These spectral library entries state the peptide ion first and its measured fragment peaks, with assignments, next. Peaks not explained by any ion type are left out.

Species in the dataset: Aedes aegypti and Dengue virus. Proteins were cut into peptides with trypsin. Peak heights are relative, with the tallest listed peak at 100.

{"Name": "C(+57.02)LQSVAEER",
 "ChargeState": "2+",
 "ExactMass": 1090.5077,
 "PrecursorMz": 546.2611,
 "peakList": {"84.0448": [10, "Imm-E-H2O"],"86.0969": [24, "Imm-L/I"],"101.0712": [13, "Imm-Q"],"102.0552": [6, "Imm-E"],"133.0428": [21, "a1"],"175.1187": [20, "y1"],"201.0865": [5, "int AE"],"240.1332": [4, "int SVA-H2O"],"246.1266": [100, "a2"],"258.1446": [11, "int SVA"],"274.1214": [18, "b2"],"304.1612": [21, "y2"],"400.6982": [6, "y7-H2O(2+)"],"402.1800": [9, "b3"],"433.2037": [7, "y3"],"504.2401": [24, "y4"],"603.3091": [14, "y5"],"690.3401": [50, "y6"],"800.3884": [10, "y7-H2O"],"801.3740": [21, "y7-NH3"],"818.3982": [53, "y7"],"931.4832": [4, "y8"]}}
Match confidence: 99%

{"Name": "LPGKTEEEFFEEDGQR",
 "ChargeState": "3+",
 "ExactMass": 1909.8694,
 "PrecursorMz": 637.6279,
 "peakList": {"175.1187": [25, "y1"],"249.1230": [12, "int EF-CO"],"277.1174": [12, "int EF"],"283.1756": [20, "int PGK"],"360.1982": [73, "y3"],"475.2253": [38, "y4"],"604.2671": [70, "y5"],"715.2964": [20, "y6-H2O"],"733.3113": [100, "y6"],"880.3758": [62, "y7"],"884.4350": [21, "b8"],"899.3997": [11, "y15(2+)"],"1027.4447": [21, "y8"],"1031.5077": [20, "b9"]}}
Match confidence: 99%

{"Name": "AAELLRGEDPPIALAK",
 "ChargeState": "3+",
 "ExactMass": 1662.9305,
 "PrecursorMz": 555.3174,
 "peakList": {"115.0866": [100, "a2"],"129.1021": [41, "y1-H2O"],"130.0861": [20, "y1-NH3"],"143.0811": [75, "b2"],"147.1124": [35, "y1"],"201.0868": [12, "int AE"],"215.1382": [23, "int EL-CO"],"218.1494": [44, "y2"],"243.1328": [17, "int EL"],"272.1245": [22, "b3"],"282.1805": [15, "int PIA"],"331.2327": [20, "y3"],"355.2333": [17, "y7(2+)"],"379.2325": [13, "int PPIA"],"402.2704": [30, "y4"],"612.4062": [44, "y6"],"696.9111": [18, "y13(2+)"],"709.4586": [90, "y7"],"761.4337": [24, "y14(2+)"],"955.4809": [32, "b9"]}}
Match confidence: 99%

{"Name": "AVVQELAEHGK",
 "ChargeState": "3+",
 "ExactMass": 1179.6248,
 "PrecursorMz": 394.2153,
 "peakList": {"84.0448": [15, "Imm-E-H2O"],"84.0811": [42, "Imm-K-NH3"],"86.0967": [65, "Imm-L/I"],"101.0711": [6, "Imm-Q"],"102.0549": [6, "Imm-E"],"110.0713": [28, "Imm-H"],"129.1020": [34, "y1-H2O"],"130.0861": [12, "y1-NH3"],"143.1174": [100, "a2"],"147.1123": [15, "y1"],"171.1123": [33, "b2"],"204.1332": [14, "y2"],"228.1337": [20, "int VQ"],"341.1917": [29, "y3"],"357.1757": [7, "int VQE"],"447.2267": [17, "y8-H2O(2+)"],"447.7214": [24, "y8-NH3(2+)"],"452.2232": [5, "y4-H2O"],"470.2346": [9, "y4"],"541.2704": [31, "y5"],"654.3549": [20, "y6"],"765.3877": [10, "y7-H2O"],"783.3983": [32, "y7"],"894.4301": [12, "y8-NH3"]}}
Match confidence: 99%